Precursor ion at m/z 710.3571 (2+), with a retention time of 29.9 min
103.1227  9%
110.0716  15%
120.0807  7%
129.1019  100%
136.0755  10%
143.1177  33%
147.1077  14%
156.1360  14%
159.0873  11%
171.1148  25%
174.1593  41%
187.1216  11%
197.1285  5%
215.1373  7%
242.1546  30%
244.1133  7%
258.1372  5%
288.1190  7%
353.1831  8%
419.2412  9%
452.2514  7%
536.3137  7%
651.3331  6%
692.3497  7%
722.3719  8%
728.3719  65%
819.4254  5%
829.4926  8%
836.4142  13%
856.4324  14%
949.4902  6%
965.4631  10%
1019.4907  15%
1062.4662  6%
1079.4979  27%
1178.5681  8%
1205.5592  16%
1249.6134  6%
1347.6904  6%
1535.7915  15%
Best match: GIAVNENADFIEK (prob. 0.99)
Molecular formula: C62H98N16O22
Matched intensity: 47%
Cleavages seen: 8 of 12
Precursor neutral mass: 1418.700 Da
Stretches of unproven order: G1-I2, F10-K13
Assignments: y1-H2O 129.1019 | a2 143.1177 | b3 242.1546 | y9 1079.4979 | b2 171.1148 | y7 836.4142 | y8 965.4631 | y6-NH3++ 353.1831 | y10 1178.5681 | y6 722.3719 | F immonium 120.0807 | y4 536.3137 | y5 651.3331 | y9-NH3 1062.4662 | y11 1249.6134
Probably mixed in: LTGEYQPPDFPR/2 at m/z 710.35, with y3 419.2412 | y6 728.3719 | y7 856.4324 | y8 1019.4907 | y10 1205.5592

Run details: Proteolysis: trypsin.